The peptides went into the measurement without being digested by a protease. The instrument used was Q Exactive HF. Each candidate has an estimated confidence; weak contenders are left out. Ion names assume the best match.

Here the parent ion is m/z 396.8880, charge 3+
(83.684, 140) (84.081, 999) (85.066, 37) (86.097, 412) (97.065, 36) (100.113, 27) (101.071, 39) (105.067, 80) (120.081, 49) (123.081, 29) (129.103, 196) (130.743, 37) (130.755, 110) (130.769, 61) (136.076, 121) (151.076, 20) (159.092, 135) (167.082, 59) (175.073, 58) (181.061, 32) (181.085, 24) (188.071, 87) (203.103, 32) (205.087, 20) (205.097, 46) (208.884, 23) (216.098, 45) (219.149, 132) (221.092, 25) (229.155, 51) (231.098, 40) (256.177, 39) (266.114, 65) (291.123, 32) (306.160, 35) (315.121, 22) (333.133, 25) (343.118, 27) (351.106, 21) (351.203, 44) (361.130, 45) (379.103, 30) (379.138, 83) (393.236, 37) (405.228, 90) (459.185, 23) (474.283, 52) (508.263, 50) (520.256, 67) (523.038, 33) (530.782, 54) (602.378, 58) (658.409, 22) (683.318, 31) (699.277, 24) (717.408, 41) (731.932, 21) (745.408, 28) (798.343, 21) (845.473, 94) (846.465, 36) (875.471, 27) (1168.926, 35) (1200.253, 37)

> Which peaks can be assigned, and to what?
205.097: y1 +W | 474.283: y3 +RL | 602.378: y4 +K | 717.408: y5 +D | 845.473: y6 +Q | 530.782: y8++ +SQ | 84.081: immonium K-NH3 | 86.097: immonium L/I | 101.071: immonium Q | 159.092: immonium W

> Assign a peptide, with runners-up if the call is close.
KSQQDKRLW
ID confidence: 99%